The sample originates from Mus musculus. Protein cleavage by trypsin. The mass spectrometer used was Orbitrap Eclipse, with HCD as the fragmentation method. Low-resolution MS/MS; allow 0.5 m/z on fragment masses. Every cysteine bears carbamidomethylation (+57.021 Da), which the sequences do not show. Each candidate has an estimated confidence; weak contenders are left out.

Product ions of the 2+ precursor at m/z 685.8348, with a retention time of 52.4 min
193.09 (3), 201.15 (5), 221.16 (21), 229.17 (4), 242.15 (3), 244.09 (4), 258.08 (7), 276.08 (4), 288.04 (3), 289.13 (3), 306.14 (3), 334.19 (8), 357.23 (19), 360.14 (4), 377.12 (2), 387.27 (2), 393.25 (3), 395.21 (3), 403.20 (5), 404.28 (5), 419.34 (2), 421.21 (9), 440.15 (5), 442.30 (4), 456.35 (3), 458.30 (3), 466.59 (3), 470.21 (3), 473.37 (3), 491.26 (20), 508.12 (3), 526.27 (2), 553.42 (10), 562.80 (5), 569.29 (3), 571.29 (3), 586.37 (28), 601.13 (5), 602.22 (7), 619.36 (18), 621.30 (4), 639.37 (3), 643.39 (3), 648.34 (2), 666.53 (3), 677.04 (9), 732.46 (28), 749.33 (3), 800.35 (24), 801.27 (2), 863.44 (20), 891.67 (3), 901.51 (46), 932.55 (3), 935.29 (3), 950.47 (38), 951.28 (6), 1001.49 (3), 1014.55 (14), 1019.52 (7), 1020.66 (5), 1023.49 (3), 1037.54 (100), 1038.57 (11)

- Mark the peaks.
  193.09 → a2
221.16 → b2
258.08 → y2-H2O
306.14 → a3
334.19 → b3
387.27 → y3-NH3
393.25 → a4
403.20 → b4-H2O
421.21 → b4
491.26 → y4
619.36 → y5
621.30 → b6-H2O
639.37 → b6
677.04 → precursor-H2O^2
732.46 → y6
863.44 → y7
932.55 → y8-H2O
950.47 → y8
951.28 → y8 iso1
1019.52 → y9-H2O
1020.66 → y9-H2O iso1
1037.54 → y9
1038.57 → y9 iso1

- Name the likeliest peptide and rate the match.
    YGISSMIQSQEK - 99%

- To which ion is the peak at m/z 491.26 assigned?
  Assignment for m/z 491.26: y4, i.e. the last 4 residues (SQEK), charge 1+.

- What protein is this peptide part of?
  Aspartate--tRNA ligase, cytoplasmic (Dars1, Q922B2), residues 29 to 40.

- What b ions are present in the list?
  b2, b3, b4 and b6.